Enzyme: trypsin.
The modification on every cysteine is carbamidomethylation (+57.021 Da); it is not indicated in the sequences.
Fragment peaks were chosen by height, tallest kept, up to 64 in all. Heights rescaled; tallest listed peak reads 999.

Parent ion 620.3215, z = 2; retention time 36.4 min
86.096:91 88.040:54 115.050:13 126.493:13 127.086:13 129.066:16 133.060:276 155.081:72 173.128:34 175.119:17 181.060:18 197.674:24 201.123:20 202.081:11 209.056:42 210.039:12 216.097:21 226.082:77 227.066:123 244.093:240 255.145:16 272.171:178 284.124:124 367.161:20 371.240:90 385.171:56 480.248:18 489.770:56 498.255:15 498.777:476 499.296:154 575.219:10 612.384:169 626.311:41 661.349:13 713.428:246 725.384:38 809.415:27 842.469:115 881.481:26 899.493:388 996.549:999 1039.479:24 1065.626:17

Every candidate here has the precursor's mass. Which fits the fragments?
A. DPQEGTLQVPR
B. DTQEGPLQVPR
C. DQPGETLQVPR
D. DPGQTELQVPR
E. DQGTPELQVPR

The answer is C. Matching the b and y ions to the spectrum gives 7 for A, 5 for B, 11 for C, 6 for D and 8 for E.

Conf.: 99%
Ions assigned: imm. L/I (86.096); a1 (88.040); internal-PG-28 (127.086); internal-PG (155.081); y1 (175.119); a2 (216.097); b2-18 (226.082); b2-17 (227.066); b2 (244.093); y2-17 (255.145); y2 (272.171); internal-PGE (284.124); y3 (371.240); internal-PGET (385.171); y9-18^2 (489.770); internal-PGETL (498.255); y9^2 (498.777); y4 (499.296); y5 (612.384); internal-PGETLQ (626.311); y6 (713.428); y7 (842.469); y8-18 (881.481); y8 (899.493); y9 (996.549)